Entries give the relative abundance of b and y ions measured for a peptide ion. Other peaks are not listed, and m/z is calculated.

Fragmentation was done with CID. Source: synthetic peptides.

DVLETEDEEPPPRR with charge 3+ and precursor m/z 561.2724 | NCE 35
	734.357;100 y12 2+
	677.815;20 y11 2+
	613.294;19 y10 2+
	498.249;2 y8 2+
	457.229;3 b4
	440.735;2 y7 2+
	328.187;3 b3
	311.693;3 y5 2+
	215.103;9 b2

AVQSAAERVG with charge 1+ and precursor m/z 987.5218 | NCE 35
	916.485;3 y9
	912.490;47 b9
	817.416;6 y8
	813.421;100 b8
	689.358;16 y7
	657.320;9 b7
	602.326;8 y6
	531.289;4 y5
	528.278;4 b6
	460.251;3 y4
	457.241;4 b5
	386.203;2 b4
	331.209;22 y3

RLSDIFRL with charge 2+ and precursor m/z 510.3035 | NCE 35
	888.505;3 b7
	863.499;9 y7
	750.414;9 y6
	732.404;15 b6
	585.336;18 b5
	548.355;88 y4
	472.251;100 b4
	444.756;35 b7 2+
	435.271;21 y3
	432.253;26 y7 2+
	375.711;3 y6 2+

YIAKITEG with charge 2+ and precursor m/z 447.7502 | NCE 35
	819.461;1 b7
	731.430;2 y7
	690.419;5 b6
	618.346;100 y6
	589.371;1 b5
	547.309;4 y5
	419.214;3 y4
	410.234;17 b7 2+
	348.192;2 b3
	306.130;1 y3
	277.155;37 b2
	205.082;1 y2

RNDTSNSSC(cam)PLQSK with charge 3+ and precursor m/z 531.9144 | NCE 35
	1022.396;6 b9
	906.435;4 y8
	862.365;6 b8
	819.403;16 y7
	775.333;8 b7
	732.371;44 y6
	724.315;18 b13 2+
	688.301;14 b6
	680.799;53 b12 2+
	662.296;1 y12 2+
	616.770;10 b11 2+
	604.782;1 y11 2+
	574.258;12 b5
	572.340;100 y5
	554.259;8 y10 2+
	511.701;42 b9 2+
	510.743;12 y9 2+
	487.226;6 b4
	475.287;4 y4
	453.721;16 y8 2+
	431.686;17 b8 2+
	410.205;15 y7 2+
	388.170;27 b7 2+
	386.178;2 b3
	366.689;14 y6 2+
	362.203;8 y3
	344.654;4 b6 2+
	286.674;23 y5 2+
	234.145;17 y2

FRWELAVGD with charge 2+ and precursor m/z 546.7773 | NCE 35
	959.510;5 b8
	902.488;100 b7
	803.420;46 b6
	789.378;6 y7
	732.383;19 b5
	619.299;8 b4
	603.298;3 y6
	490.256;7 b3
	480.259;33 b8 2+
	474.256;7 y5
	473.243;3 y8 2+
	451.748;58 b7 2+
	402.214;7 b6 2+
	361.172;9 y4
	304.177;3 b2
	290.135;18 y3
	191.066;27 y2

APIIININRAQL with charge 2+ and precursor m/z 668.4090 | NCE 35
	1204.716;1 b11
	1167.721;4 y10
	1076.657;27 b10
	1054.637;21 y9
	1005.620;23 b9
	941.553;46 y8
	849.519;5 b8
	828.469;51 y7
	735.476;13 b7
	714.426;17 y6
	632.890;10 y11 2+
	622.392;10 b6
	602.862;100 b11 2+
	601.342;36 y5
	584.364;5 y10 2+
	538.832;10 b10 2+
	508.349;19 b5
	503.314;7 b9 2+
	487.299;9 y4
	471.280;1 y8 2+
	395.265;22 b4
	331.198;5 y3
	282.181;8 b3
	260.160;4 y2

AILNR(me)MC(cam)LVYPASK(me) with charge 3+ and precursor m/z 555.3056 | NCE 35
	1085.596;1 b9
	986.527;2 b8
	951.497;2 y8
	873.443;4 b7
	791.466;6 y7
	752.394;1 b13 2+
	740.394;100 y12 2+
	713.413;2 b6
	708.878;2 b12 2+
	683.852;21 y11 2+
	678.382;16 y6
	626.831;2 y10 2+
	624.833;8 b10 2+
	582.372;2 b5
	579.314;29 y5
	543.302;16 b9 2+
	541.772;3 y9 2+
	493.767;15 b8 2+
	476.252;2 y8 2+
	437.225;9 b7 2+
	416.250;13 y4
	396.237;2 y7 2+
	339.695;1 y6 2+
	319.198;3 y3
	298.213;1 b3
	290.160;3 y5 2+
	185.128;6 b2

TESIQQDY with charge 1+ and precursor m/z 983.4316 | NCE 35
	802.358;100 b7
	753.341;36 y6
	687.331;35 b6
	666.309;11 y5
	559.272;27 b5
	553.225;38 y4
	431.214;7 b4
	425.167;15 y3
	318.130;3 b3
	297.108;4 y2

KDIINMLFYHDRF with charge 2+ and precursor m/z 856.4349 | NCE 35
	1583.767;7 y12
	1468.741;13 y11
	1390.682;24 b11
	1355.656;29 y10
	1275.655;21 b10
	1242.572;82 y9
	1138.597;25 b9
	1128.530;46 y8
	997.489;78 y7
	975.533;27 b8
	884.405;100 y6
	828.465;39 b7
	792.387;49 y12 2+
	773.895;34 b12 2+
	737.337;81 y5
	734.874;50 y11 2+
	715.381;17 b6
	695.845;1 b11 2+
	678.332;7 y10 2+
	638.331;2 b10 2+
	621.790;7 y9 2+
	584.340;5 b5
	574.273;43 y4
	569.802;2 b9 2+
	488.270;2 b8 2+
	470.297;12 b4
	442.706;5 y6 2+
	437.214;15 y3
	358.194;2 b6 2+
	357.213;8 b3
	322.187;27 y2
	244.129;3 b2

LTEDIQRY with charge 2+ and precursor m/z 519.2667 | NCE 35
	924.442;10 y7
	856.452;19 b7
	823.394;100 y6
	700.351;11 b6
	694.352;41 y5
	579.325;17 y4
	572.293;22 b5
	466.241;53 y3
	462.725;14 y7 2+
	459.209;20 b4
	428.730;29 b7 2+
	412.201;12 y6 2+
	344.182;2 b3
	338.182;36 y2
	215.139;29 b2
	182.081;10 y1